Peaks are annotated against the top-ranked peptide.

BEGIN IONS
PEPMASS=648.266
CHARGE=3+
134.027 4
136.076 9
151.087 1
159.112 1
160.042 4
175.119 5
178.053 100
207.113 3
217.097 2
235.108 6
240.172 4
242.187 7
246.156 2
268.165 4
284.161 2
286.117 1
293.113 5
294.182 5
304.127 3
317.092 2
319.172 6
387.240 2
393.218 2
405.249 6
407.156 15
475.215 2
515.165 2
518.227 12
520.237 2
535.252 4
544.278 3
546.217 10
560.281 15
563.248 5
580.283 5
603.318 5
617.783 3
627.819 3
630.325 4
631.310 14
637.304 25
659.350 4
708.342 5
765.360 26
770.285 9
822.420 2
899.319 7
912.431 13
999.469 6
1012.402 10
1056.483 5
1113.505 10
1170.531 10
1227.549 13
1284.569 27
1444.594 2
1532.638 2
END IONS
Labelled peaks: 175.119 y1, 520.237 y5, 286.117 b5
Putative peptide: GGGGGGGGGGGGGGPGGGGGGGAGC[Carbamidomethyl]AGGR, low, 60%
Measured neutral mass: 1941.776 Da

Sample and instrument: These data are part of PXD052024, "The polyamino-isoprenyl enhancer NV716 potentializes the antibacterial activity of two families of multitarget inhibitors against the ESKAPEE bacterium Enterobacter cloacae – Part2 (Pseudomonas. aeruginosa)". The origin of the sample is Pseudomonas aeruginosa BWHPSA046. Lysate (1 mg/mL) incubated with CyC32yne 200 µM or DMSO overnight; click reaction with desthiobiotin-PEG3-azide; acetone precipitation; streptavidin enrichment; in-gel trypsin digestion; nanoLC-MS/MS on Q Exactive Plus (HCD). Protease for the digest: trypsin. Measurements were performed with Q Exactive Plus as the instrument. Charge deconvolution was applied to those fragments whose charge was readable.